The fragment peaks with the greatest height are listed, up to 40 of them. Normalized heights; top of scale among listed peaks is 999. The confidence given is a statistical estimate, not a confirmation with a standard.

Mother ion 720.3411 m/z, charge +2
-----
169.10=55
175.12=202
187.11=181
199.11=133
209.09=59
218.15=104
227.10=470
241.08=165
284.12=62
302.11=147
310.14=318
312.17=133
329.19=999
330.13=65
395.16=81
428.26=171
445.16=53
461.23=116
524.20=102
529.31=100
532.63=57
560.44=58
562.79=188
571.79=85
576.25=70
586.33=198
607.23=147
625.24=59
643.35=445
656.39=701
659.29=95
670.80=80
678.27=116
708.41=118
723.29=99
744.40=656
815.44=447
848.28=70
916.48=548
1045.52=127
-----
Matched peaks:
y1 175.12
y3 329.19
y4 428.26
y5 529.31
y6 586.33
y7 643.35
y8 744.40
y9 815.44
y10 916.48
y11 1045.52
y12(2+) 571.79
b4 395.16
b5 524.20
b6 625.24
y3-NH3 312.17
y12-H2O(2+) 562.79
b6-H2O 607.23
b7-H2O 678.27
int EP-CO 199.11
int EP-H2O 209.09
int EP 227.10
int GEP 284.12
ID: [-17.0265]-QGEPETATGGTVPGR - very high
Mods: cyclisation to pyroglutamate on the N-terminus
Mass error: -0.8 ppm
Cleavages seen: 11 of 14
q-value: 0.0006
Protein match: Mce/MlaD domain-containing protein (CHLRE_09g395028v5, A0A2K3DEI5)
Location: 409-423
Taxon: Chlamydomonas reinhardtii
Precursor neutral mass: 1438.668 Da

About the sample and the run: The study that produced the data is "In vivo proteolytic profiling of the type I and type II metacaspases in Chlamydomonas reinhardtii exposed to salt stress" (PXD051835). Sample: Chlamydomonas reinhardtii. Proteins were subjected to digestion with trypsin. Instrument for these spectra: Q Exactive HF.